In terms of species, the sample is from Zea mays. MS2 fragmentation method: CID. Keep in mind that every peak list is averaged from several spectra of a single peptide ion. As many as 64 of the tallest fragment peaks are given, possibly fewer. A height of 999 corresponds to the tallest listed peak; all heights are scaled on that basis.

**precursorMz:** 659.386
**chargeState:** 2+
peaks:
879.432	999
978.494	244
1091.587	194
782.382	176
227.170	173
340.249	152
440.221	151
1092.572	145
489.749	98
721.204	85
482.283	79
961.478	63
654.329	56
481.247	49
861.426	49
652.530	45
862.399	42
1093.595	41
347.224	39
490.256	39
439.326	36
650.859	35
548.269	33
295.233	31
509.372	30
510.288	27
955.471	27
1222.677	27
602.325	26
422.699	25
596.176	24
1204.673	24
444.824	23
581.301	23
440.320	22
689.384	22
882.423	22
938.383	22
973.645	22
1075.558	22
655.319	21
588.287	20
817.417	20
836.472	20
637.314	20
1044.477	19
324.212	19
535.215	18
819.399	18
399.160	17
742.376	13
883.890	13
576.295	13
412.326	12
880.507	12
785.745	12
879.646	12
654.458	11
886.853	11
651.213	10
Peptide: ILIVPQGDHAVR 0.99
Elemental formula: C59H100N18O16
Calculated monoisotopic mass: 1316.7565 Da
Share of listed intensity explained: 76%
Bonds covered: 7 of 11
Order not shown by the fragments: G7-D8, H9-R12
Identified fragments: 879.43 (y8), 978.49 (y9), 1091.59 (y10), 782.38 (y7), 227.17 (b2), 340.25 (b3), 440.22 (y8++), 1092.57 (y10 M+1), 489.75 (y9++), 482.28 (y4), 961.48 (y9-NH3), 654.33 (y6), 481.25 (y9-NH3++), 861.43 (y8-H2O), 862.40 (y8-NH3), 490.26 (y9++ M+1), 439.33 (b4), 650.86 (prec-NH3++), 1204.67 (y11), 836.47 (b8), 637.31 (y6-NH3), 535.22 (int PQGDH)